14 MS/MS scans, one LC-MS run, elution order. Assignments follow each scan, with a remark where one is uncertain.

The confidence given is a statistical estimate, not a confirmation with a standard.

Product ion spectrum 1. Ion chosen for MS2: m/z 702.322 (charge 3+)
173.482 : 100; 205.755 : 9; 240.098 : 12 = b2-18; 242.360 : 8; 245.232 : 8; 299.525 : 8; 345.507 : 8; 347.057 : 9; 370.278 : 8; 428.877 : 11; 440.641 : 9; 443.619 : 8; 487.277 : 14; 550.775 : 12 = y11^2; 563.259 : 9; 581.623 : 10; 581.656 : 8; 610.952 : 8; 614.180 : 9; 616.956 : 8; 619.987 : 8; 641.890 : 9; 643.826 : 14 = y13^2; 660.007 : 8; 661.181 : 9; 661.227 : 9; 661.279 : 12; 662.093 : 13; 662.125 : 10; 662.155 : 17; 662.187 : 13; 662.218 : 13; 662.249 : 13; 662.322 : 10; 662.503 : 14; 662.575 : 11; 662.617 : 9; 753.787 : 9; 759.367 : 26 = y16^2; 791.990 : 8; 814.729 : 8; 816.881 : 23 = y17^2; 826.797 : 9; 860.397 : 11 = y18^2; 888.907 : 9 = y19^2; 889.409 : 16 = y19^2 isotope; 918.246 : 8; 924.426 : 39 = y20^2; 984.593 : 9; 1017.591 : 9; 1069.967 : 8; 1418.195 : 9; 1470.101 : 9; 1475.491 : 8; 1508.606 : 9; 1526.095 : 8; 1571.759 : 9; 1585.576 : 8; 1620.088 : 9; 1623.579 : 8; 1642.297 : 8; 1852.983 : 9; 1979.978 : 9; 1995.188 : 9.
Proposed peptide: EQAGSDGSSSVASAAARPDADR
Estimated confidence: 90%
Close rivals: none close

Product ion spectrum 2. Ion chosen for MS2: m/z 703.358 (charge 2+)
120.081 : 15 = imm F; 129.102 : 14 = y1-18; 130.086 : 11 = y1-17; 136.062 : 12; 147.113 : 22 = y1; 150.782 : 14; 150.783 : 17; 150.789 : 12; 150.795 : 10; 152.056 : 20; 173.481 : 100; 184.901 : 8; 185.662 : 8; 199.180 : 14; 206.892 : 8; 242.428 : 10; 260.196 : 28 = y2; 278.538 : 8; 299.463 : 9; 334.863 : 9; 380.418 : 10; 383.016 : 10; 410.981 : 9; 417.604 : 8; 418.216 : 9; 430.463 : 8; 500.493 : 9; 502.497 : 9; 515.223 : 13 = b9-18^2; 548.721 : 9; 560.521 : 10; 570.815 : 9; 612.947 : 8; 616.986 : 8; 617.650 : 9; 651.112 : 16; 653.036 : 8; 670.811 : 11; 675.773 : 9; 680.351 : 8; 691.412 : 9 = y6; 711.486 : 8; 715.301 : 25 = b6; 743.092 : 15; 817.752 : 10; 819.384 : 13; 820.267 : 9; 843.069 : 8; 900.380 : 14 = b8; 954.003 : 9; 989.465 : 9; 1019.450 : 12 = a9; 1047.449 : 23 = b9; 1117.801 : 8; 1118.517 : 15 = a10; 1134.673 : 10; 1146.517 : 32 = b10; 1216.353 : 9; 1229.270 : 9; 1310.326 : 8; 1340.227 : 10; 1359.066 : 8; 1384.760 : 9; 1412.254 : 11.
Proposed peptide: EANREDQGFVIK
Estimated confidence: 90%
Close rivals: none close

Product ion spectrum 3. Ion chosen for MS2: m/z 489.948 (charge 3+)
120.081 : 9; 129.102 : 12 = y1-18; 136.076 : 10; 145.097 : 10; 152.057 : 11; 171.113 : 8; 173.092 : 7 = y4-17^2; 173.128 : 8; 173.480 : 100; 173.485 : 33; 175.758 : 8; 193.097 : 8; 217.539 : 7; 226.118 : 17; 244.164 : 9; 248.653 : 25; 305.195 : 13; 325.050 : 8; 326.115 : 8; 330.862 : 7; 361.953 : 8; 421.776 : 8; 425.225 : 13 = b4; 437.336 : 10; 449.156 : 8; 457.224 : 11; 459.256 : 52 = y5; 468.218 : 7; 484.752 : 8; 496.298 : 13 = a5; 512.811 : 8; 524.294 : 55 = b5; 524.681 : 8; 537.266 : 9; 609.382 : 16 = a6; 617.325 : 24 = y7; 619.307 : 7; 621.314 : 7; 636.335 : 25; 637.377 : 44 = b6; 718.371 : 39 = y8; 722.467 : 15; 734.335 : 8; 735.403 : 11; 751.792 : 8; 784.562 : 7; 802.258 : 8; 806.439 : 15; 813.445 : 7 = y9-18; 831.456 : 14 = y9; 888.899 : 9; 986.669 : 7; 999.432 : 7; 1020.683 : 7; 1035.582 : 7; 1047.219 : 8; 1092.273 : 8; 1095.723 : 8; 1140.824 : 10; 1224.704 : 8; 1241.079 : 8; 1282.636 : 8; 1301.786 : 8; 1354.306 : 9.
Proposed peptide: GRPNVLITGTPGTGK
Estimated confidence: 90%
Close rivals: none close

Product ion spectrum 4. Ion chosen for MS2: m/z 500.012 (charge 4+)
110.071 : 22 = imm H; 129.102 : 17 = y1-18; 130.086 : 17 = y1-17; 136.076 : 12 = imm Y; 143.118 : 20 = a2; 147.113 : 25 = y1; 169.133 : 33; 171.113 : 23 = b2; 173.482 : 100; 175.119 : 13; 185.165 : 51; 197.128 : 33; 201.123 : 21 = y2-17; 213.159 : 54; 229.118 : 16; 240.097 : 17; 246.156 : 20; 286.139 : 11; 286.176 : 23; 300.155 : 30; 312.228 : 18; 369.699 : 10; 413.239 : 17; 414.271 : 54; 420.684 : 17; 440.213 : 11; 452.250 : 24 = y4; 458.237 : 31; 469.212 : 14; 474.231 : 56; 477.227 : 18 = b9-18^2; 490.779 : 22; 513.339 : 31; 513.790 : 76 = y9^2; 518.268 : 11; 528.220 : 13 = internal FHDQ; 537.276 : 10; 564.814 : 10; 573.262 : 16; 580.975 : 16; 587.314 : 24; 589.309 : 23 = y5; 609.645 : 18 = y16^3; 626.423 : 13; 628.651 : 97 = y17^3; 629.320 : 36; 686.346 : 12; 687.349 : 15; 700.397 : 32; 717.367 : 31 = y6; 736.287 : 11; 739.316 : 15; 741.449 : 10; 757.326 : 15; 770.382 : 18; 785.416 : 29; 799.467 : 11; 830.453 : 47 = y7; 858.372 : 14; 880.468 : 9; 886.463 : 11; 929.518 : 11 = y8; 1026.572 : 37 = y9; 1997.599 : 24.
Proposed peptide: LGAFHDQTTPVIQHYAAK
Estimated confidence: 99%
Close rivals: none close
Probable second peptide in the scan: LGELLPSDR, charge 2, m/z 500.28; its peaks: y1 175.119, b3 300.155, b4 413.239, y4 474.231, y5 587.314, y6 700.397, y8 886.463

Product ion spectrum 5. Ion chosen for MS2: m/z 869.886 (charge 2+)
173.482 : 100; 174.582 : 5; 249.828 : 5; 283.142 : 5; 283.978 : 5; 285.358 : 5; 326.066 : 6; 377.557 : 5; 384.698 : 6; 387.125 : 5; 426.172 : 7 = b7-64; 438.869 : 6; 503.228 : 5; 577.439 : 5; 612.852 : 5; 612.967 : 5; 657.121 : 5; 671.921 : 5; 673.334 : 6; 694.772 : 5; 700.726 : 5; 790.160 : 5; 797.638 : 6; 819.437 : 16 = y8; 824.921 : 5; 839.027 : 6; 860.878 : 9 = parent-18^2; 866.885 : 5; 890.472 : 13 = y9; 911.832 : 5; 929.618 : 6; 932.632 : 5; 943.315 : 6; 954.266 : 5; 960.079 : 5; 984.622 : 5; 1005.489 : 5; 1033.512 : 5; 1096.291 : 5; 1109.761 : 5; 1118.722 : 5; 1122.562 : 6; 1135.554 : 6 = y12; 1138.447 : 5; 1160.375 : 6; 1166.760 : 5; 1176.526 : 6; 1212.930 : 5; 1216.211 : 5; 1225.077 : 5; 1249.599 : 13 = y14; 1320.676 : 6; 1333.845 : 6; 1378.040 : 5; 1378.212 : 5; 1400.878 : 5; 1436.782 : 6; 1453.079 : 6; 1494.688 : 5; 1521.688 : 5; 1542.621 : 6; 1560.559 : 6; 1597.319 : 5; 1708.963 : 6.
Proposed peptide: GGGGGGM[+15.9949]GGGGMAGGGTTWLK
Estimated confidence: 60%
Close rivals: none close

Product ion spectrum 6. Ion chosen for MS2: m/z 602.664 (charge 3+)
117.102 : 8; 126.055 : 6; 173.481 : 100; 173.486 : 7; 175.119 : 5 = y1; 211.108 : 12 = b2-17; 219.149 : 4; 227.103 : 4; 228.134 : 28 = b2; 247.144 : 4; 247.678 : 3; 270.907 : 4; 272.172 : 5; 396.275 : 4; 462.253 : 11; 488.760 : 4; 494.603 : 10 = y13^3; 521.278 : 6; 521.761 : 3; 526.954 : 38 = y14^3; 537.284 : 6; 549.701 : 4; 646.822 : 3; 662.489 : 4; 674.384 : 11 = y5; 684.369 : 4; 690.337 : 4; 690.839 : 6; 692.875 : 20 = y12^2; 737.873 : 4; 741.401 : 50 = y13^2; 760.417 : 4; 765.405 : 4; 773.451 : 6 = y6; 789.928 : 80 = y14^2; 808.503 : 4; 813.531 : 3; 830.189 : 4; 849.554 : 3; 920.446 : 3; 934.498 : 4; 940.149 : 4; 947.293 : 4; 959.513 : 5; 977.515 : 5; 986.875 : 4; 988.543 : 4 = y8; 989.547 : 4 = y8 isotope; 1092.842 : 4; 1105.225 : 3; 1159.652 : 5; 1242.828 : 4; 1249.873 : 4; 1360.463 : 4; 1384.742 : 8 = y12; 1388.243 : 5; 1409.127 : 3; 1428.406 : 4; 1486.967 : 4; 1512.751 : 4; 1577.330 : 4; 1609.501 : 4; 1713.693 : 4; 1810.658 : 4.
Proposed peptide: VQPPPEGLQSVEEIKR
Estimated confidence: 90%
Close rivals: none close

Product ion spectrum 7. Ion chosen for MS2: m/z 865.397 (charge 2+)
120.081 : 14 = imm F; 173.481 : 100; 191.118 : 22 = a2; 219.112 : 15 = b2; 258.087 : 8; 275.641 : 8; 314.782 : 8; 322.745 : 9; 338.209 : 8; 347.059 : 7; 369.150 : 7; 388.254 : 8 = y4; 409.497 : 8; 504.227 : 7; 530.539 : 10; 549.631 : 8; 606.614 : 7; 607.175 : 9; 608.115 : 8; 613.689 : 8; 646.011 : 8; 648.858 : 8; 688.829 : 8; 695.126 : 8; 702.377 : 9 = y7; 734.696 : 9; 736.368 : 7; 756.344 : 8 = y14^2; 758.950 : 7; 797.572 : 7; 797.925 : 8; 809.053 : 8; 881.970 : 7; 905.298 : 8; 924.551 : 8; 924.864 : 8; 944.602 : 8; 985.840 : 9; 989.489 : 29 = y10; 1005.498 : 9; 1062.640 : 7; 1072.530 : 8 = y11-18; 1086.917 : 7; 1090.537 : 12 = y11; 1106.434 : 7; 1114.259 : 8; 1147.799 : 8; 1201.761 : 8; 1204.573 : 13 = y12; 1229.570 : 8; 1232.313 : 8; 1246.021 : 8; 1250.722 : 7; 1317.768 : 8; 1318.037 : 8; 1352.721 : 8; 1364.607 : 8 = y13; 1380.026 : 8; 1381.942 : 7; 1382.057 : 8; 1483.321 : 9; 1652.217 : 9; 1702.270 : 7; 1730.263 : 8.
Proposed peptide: AFFC[+57.0215]NTGTEANEGAIK
Estimated confidence: 90%
Close rivals: none close

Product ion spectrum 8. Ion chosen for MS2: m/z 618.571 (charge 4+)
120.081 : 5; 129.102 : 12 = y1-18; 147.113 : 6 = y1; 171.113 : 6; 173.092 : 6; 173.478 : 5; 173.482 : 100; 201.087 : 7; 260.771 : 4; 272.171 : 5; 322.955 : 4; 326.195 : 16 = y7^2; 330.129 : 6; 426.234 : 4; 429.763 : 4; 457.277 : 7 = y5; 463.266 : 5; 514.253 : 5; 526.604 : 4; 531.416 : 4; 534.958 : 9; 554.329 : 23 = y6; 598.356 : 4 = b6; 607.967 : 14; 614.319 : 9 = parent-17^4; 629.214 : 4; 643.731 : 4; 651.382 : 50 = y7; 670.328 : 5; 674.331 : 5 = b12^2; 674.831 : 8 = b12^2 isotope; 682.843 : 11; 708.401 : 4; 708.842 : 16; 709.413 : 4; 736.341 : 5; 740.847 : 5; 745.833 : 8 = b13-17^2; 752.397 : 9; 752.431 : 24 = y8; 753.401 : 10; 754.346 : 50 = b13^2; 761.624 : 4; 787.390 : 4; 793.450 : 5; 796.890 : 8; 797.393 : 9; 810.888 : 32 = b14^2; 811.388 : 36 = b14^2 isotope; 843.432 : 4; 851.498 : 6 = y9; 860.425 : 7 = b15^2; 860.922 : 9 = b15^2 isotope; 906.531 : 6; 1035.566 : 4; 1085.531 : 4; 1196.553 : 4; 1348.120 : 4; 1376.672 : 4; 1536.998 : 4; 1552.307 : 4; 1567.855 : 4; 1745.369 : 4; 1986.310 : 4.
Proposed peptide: KLGAEVEEGRDYC[+57.0215]IVTPPPGGVK
Estimated confidence: 90%
Close rivals: none close

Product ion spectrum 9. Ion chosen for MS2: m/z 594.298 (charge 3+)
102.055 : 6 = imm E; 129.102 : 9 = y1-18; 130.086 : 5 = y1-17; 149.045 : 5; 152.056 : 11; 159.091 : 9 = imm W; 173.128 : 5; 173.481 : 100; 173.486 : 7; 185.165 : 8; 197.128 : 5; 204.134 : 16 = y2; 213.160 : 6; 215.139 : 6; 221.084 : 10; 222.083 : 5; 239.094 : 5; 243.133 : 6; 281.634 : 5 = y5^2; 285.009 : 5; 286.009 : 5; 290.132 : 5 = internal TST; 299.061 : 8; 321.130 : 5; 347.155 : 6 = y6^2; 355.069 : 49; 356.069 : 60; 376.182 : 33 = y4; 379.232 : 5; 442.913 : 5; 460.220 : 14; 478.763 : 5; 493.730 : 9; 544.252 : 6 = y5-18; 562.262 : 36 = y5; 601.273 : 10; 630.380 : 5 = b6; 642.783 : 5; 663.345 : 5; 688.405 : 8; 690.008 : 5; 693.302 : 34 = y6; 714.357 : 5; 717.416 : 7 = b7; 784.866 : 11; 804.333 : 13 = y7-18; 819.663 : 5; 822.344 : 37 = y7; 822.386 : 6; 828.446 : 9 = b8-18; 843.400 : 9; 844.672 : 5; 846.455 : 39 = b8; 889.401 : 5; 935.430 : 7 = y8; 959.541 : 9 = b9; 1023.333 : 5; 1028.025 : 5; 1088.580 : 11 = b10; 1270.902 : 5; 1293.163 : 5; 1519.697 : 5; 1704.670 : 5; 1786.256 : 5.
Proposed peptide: KVLTSTSEIEMWGDGK
Estimated confidence: 99%
Close rivals: none close

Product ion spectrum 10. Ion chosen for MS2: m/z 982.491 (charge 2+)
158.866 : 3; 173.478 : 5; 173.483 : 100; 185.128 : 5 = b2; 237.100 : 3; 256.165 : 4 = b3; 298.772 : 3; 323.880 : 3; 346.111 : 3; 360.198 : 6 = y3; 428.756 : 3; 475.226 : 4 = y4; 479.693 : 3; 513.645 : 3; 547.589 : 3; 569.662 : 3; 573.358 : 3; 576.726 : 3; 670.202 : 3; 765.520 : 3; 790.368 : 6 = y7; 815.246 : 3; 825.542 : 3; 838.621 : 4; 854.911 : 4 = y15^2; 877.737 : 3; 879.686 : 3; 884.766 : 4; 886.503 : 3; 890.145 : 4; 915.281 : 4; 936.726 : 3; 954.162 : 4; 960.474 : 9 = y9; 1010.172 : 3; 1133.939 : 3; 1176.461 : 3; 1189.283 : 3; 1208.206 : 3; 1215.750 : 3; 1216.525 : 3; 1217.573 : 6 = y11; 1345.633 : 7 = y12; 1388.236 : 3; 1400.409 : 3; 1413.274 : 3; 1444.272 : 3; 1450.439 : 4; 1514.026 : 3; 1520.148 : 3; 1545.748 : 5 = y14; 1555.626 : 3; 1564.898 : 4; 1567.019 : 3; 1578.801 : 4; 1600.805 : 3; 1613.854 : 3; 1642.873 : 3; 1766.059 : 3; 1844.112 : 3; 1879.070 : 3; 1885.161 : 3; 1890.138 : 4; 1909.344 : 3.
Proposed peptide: IAAYSLQEQGLDTVDANR
Estimated confidence: 99%
Close rivals: none close

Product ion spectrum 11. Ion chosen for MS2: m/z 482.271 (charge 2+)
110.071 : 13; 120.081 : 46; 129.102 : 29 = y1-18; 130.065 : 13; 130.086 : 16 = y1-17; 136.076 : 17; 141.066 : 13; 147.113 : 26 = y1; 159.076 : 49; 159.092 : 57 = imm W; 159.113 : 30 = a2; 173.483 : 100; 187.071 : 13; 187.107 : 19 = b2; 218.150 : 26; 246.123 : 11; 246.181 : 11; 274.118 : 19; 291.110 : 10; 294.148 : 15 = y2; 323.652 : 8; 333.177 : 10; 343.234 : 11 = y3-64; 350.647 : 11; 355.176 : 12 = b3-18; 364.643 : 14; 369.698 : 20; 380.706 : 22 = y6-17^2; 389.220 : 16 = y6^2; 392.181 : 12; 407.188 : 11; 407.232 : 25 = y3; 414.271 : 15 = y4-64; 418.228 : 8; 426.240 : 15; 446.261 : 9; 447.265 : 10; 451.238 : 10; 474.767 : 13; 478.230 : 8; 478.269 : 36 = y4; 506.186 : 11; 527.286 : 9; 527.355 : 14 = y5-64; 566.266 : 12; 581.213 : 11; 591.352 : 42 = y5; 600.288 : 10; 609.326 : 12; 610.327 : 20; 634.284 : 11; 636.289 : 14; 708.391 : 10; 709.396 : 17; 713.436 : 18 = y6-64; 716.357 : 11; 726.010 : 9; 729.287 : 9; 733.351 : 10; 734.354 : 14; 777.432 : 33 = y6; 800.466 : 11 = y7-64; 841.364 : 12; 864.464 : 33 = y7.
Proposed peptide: VSWLALM[+15.9949]K
Estimated confidence: 99%
Close rivals: none close

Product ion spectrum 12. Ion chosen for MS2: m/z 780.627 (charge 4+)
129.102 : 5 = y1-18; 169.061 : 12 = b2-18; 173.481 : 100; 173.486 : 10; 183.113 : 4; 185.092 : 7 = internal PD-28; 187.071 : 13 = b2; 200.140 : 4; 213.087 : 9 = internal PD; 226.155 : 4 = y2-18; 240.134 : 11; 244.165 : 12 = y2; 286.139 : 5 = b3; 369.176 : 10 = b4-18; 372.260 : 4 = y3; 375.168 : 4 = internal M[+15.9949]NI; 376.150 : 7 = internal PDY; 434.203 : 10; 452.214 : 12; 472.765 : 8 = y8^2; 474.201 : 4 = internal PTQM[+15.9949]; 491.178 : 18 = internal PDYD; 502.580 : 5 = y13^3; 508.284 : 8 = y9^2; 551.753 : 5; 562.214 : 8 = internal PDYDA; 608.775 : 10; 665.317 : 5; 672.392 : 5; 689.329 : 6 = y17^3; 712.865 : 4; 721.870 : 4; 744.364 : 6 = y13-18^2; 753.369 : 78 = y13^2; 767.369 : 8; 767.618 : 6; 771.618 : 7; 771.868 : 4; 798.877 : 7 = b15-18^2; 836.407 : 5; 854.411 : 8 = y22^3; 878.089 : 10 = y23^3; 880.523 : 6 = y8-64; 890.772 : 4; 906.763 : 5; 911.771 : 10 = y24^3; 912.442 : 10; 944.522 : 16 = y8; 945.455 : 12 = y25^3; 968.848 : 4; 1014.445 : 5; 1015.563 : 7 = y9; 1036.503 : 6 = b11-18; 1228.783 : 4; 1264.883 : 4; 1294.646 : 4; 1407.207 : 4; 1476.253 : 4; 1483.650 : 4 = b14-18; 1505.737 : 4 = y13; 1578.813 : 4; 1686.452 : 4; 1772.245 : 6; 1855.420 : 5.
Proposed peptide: EGVTTATSHGLWM[+15.9949]NIPDYDAPTQM[+15.9949]VKPK
Estimated confidence: 90%
Close rivals: none close

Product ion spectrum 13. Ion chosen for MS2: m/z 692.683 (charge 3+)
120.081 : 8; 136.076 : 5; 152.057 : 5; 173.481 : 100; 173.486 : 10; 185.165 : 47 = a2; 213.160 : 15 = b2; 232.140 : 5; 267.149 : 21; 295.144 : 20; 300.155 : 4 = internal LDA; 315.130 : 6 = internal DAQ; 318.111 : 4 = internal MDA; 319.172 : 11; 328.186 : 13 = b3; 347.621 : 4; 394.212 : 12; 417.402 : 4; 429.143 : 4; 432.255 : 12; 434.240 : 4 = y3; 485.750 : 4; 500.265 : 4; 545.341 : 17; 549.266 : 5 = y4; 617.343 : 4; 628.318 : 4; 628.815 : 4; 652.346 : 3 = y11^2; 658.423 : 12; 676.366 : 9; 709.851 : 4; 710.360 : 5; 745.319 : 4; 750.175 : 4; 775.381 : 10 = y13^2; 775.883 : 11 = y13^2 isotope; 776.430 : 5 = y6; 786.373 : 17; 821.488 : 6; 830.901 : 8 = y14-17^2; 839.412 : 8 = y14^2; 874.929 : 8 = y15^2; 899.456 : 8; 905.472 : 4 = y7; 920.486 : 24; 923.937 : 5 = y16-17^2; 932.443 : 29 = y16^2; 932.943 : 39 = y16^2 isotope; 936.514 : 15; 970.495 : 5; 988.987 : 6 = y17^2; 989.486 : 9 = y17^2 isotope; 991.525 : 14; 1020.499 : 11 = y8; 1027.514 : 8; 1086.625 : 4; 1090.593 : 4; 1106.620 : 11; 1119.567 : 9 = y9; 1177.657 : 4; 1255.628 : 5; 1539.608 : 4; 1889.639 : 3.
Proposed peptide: VLDAQMDALVDEVKDWTK
Estimated confidence: 99%
Close rivals: none close

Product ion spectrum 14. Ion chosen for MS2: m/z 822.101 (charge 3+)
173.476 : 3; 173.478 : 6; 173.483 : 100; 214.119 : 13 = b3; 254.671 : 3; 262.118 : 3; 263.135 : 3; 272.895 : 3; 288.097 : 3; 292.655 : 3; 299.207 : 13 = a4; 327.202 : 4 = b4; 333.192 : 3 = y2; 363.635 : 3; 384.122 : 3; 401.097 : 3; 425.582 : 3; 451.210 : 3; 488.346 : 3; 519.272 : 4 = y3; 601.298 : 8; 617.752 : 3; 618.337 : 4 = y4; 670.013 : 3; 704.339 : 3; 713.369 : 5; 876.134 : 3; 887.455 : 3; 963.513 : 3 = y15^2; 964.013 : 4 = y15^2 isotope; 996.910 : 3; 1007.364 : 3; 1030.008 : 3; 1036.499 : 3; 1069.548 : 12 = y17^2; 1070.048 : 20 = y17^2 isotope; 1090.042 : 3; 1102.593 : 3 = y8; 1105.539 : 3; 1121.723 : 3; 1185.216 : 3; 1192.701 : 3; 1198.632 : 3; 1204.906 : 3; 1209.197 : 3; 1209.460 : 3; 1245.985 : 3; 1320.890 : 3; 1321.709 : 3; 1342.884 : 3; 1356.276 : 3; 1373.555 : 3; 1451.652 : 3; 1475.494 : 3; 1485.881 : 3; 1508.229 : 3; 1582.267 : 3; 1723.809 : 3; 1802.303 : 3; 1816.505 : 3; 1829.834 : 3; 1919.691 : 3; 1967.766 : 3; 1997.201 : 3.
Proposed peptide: VGGLPDENKPQNILEEIVWWK
Estimated confidence: 90%
Close rivals: none close

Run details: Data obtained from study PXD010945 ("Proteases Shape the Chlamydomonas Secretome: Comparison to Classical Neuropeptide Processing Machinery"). organism=Chlamydomonas reinhardtii. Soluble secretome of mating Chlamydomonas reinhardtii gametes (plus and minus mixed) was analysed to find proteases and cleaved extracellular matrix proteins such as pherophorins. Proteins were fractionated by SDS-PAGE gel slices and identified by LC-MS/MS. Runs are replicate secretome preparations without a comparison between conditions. Experimental condition: material: soluble secretome of mating gametes; extract: SDS-PAGE gel slice, tryptic digest. Proteins were cut into peptides with trypsin. Note that the data were acquired on Orbitrap Fusion with HCD fragmentation.